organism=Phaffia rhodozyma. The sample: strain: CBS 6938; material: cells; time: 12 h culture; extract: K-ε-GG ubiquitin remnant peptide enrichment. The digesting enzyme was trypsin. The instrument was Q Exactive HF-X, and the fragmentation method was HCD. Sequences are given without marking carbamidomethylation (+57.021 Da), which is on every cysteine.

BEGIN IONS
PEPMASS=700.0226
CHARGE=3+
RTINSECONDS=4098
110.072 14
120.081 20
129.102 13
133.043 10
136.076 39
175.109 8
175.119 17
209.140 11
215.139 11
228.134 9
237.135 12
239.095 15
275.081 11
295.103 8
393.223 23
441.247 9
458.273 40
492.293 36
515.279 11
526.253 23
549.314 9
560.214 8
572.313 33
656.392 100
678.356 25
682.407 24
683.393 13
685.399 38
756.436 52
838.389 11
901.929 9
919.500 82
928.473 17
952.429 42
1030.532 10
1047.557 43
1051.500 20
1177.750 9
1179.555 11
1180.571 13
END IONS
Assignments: y1 = 175.119; y4 = 458.273; y5 = 572.313; y6 = 685.399; y7 = 756.436; y8 = 919.500; y9 = 1047.557; b2 = 237.135; b4 = 393.223; b5 = 492.293; b6 = 549.314; b7 = 678.356; b8 = 838.389; b9 = 952.429; b10 = 1051.500; b10(2+) = 526.253; b11 = 1179.555; y4-17 = 441.247; y9-17 = 1030.532; y9-18(2+) = 515.279; a2 = 209.140; int VQ = 228.134; int CN = 275.081; imm H = 110.072; imm C(cam) = 133.043; imm Y = 136.076
Peptide: HVGVVGECNVQYALNPVSR
Confidence in the match: high, 99%
Not ruled out: none
Chemical formula: C90H144N28O28S
Calculated monoisotopic mass: 2097.0426 Da
Precursor error: +1.6 ppm
Intensity explained: 71%
Bonds covered: 14 of 18
Taxon: Phaffia rhodozyma
Stretches of unproven order: H1-V2, G3-V4, P16-S18